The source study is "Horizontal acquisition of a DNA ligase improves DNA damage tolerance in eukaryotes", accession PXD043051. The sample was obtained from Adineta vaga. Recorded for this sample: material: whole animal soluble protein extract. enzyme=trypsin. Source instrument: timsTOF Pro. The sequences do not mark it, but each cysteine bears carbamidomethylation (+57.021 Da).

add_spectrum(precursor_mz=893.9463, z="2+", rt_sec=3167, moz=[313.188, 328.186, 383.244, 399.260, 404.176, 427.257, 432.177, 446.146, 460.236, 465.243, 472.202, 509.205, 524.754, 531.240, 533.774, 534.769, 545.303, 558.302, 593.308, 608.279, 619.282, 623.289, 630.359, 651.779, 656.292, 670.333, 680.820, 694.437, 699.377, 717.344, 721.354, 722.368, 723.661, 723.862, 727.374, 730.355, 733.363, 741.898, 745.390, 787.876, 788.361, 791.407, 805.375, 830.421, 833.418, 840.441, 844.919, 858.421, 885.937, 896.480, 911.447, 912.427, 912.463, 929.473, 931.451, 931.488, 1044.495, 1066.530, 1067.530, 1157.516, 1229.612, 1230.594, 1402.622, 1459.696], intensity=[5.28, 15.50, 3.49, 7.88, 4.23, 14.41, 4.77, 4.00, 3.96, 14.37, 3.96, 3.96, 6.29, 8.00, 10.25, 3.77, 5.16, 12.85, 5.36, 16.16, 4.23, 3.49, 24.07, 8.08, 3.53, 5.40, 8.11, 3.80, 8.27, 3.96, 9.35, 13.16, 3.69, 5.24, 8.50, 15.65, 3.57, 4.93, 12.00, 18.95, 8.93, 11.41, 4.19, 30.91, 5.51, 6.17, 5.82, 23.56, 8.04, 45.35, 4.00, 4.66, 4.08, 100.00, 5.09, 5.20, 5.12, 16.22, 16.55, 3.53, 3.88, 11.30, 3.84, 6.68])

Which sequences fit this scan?
VIDVMYHPSN[Deamidated]NELVR [0.98]

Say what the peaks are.
630.359 y5, 745.390 y6, 929.473 y8, 465.243 y8++, 1066.530 y9, 533.774 y9++, 1229.612 y10, 680.820 y11++, 1459.696 y12, 730.355 y12++, 787.876 y13++, 328.186 b3, 427.257 b4, 558.302 b5, 721.354 b6, 858.421 b7, 1157.516 b10, 727.374 y6-H2O, 911.447 y8-H2O, 912.427 y8-NH3, 524.754 y9-H2O++, 399.260 a4, 830.421 a7, 472.202 int(N[Deamidated]NEL), 509.205 int(DVMY), 531.240 int(VMYH), 656.292 int(PSN[Deamidated]NEL), 1067.530 y9 M+1

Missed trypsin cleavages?
Count: 0.

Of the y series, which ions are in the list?
y5, y6, y8, y9, y10, y11, y12 and y13.

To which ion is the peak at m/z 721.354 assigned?
Identity of m/z 721.354: b6 - the first 6 residues (VIDVMY), charge 1+.

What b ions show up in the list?
b3, b4, b5, b6, b7 and b10.